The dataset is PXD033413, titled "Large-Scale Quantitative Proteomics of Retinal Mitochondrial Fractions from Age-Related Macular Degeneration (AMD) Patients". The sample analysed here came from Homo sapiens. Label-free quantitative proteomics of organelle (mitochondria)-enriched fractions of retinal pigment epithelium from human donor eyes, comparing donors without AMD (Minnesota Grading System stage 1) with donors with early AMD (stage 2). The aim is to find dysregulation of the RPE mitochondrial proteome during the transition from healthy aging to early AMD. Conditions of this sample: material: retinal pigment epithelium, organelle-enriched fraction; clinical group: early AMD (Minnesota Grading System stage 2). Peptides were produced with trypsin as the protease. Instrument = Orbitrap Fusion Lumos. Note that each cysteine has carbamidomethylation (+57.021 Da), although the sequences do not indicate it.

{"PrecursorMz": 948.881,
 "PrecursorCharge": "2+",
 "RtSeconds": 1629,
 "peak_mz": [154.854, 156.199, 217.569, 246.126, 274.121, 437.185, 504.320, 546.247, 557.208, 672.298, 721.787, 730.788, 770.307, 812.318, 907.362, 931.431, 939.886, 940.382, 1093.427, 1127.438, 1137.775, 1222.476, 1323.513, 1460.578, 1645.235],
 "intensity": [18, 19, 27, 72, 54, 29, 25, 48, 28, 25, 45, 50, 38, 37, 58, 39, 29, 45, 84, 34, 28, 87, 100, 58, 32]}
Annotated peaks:
y5 770.307
y6 907.362
y8 1093.427
y9 1222.476
y10 1323.513
y11 1460.578
y11++ 730.788
y12++ 812.318
b2 274.121
b3 437.185
b9 1127.438
y11-H2O++ 721.787
a2 246.126
p-H2O++ 939.886
p-NH3++ 940.382
Assignment: CLYHTEGEHCQFCR
Confidence: 0.99
Mods: only the fixed ones | Calculated mass: 1895.7502 Da | Matched intensity: 74% | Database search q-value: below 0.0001 | Protein: Laminin subunit beta-1 (LAMB1, P07942) | Organism: Homo sapiens | Observed mass: 1895.747 Da | Order not fixed by the main ion series: C1-L2, G7-E8, C10-R14